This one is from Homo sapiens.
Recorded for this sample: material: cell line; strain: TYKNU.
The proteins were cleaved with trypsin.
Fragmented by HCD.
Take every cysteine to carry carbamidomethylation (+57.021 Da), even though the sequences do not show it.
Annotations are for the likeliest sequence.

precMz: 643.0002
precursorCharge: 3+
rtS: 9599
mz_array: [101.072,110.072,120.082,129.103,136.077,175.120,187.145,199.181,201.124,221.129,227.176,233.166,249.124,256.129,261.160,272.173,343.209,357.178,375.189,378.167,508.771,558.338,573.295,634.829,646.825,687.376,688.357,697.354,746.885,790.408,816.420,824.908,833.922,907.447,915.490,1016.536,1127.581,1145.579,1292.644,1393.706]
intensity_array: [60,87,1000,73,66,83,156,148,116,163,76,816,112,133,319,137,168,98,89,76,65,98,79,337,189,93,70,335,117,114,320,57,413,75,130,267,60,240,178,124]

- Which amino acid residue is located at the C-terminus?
  It is arginine (R).

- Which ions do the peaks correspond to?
  m/z 175.120: y1
m/z 272.173: y2
m/z 343.209: y3
m/z 558.338: y5
m/z 687.376: y6
m/z 816.420: y7
m/z 915.490: y8
m/z 1016.536: y9
m/z 508.771: y9²⁺
m/z 1145.579: y10
m/z 573.295: y10²⁺
m/z 1292.644: y11
m/z 646.825: y11²⁺
m/z 1393.706: y12
m/z 697.354: y12²⁺
m/z 746.885: y13²⁺
m/z 790.408: y14²⁺
m/z 833.922: y15²⁺
m/z 907.447: y16²⁺
m/z 261.160: b2
m/z 1127.581: y10-H2O
m/z 688.357: y12-H2O²⁺
m/z 824.908: y15-H2O²⁺
m/z 233.166: a2
m/z 201.124: internal VT
m/z 221.129: internal TF-CO
m/z 249.124: internal TF
m/z 375.189: internal SSVT
m/z 378.167: internal TFE
m/z 120.082: imm F

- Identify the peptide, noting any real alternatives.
  LFSSVTFETVEESKAPR [99%]

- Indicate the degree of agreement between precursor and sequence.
  The expected m/z is 642.9984, making the error +2.8 ppm.